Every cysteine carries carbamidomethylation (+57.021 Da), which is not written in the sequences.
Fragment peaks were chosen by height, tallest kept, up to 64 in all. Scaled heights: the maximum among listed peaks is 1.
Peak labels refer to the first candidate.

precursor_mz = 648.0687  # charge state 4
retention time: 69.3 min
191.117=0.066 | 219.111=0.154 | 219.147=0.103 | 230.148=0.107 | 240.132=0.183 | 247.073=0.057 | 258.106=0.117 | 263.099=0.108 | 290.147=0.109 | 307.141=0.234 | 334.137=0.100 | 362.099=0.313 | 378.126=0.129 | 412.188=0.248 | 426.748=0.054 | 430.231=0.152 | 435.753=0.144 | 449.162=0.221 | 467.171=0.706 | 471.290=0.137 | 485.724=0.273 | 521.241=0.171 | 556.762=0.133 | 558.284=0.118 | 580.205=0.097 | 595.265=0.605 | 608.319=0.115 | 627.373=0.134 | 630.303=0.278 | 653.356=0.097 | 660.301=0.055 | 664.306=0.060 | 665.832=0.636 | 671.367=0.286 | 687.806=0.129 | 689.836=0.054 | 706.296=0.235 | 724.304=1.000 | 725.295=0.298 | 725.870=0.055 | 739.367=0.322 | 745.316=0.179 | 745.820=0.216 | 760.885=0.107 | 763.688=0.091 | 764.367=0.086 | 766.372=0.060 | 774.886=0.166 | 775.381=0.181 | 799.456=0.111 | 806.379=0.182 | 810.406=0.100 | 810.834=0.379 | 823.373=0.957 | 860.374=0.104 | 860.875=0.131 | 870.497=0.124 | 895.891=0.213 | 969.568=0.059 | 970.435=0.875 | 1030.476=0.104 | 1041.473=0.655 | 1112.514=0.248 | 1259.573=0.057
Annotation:
y2 307.141
y3 467.171
y4 595.265
y5 724.304
y6 823.373
y6^2 412.188
y7 970.435
y7^2 485.724
y8 1041.473
y8^2 521.241
y9 1112.514
y9^2 556.762
y10 1259.573
y10^2 630.303
y11^2 687.806
y12^2 745.316
y13^2 810.834
y14^2 860.374
y15^2 895.891
y19^3 763.688
y20^3 806.379
b4 430.231
b5 558.284
b6 671.367
b7 799.456
b8 870.497
b8^2 435.753
b9 969.568
b11^2 608.319
b12^2 665.832
b13^2 739.367
b14^2 774.886
b15^2 810.406
y3-H2O 449.162
y5-H2O 706.296
b6-H2O 653.356
b8-H2O^2 426.748
b14-NH3^2 766.372
internal FA-CO 191.117
internal FA 219.111
internal TK 230.148
internal MD 247.073
internal EQ 258.106
internal DF 263.099
internal FAA 290.147
internal DFA 334.137
internal MDD 362.099
internal DDF 378.126
y12^2+i 745.820
b14^2+i 775.381
y14^2+i 860.875
First choice: ATKEQLKAVMDDFAAFVEKCCK
Probability correct: 99%
Mods: only the fixed ones
Calculated monoisotopic mass: 2588.2437 Da
Share of listed intensity explained: 89%
Backbone bonds with an ion: 19 of 21
Organism: Homo sapiens
Measured neutral mass: 2588.246 Da
Residues the ladder does not order: A1-T2, C21-K22

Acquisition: The biological source of the sample is Homo sapiens. The sample: material: urine; method: MStern blot, Q Exactive, 75 min gradient, DDA. The digestion used trypsin. Frag. method: HCD.